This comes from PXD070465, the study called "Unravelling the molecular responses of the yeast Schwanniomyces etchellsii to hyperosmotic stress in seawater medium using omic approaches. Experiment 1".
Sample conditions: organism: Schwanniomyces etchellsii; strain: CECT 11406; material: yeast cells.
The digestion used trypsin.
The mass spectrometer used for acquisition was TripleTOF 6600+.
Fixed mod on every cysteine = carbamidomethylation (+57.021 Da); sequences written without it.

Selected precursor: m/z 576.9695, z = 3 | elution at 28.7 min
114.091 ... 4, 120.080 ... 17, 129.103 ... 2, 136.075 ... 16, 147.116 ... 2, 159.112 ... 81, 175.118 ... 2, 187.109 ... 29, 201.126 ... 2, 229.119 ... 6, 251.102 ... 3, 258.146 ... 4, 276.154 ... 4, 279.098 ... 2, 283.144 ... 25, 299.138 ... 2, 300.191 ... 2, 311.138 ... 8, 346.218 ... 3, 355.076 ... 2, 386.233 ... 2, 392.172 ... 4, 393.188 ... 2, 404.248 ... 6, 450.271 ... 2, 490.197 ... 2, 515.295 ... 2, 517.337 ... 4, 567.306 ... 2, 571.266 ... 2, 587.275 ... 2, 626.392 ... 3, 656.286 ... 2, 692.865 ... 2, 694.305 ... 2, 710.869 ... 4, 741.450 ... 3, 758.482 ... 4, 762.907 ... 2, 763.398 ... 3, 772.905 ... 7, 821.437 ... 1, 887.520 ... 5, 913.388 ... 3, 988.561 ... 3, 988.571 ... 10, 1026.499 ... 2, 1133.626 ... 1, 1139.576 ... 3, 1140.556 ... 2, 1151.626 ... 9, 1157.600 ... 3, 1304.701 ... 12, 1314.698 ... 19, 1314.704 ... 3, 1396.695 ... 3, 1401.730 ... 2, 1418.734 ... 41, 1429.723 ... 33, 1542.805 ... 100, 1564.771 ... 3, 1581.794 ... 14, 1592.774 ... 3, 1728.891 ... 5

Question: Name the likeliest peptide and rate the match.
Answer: SVLDYYTEQLIKEK [90%]

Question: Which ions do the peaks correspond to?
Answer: 276.15 is y2, 404.25 is y3, 517.34 is y4, 758.48 is y6, 887.52 is y7, 988.57 is y8, 1151.63 is y9, 1314.70 is y10, 1429.72 is y11, 1542.81 is y12, 821.44 is y13(2+), 187.11 is b2, 300.19 is b3, 129.10 is y1-H2O, 258.15 is y2-H2O, 386.23 is y3-H2O, 741.45 is y6-NH3, 1133.63 is y9-H2O, 567.31 is y9-H2O(2+), 762.91 is y12-H2O(2+), 763.40 is y12-NH3(2+), 1564.77 is b13-H2O, 159.11 is a2, 201.13 is int. LD-CO, 229.12 is int. LD, 251.10 is int. DY-CO, 279.10 is int. DY, 136.08 is immonium Y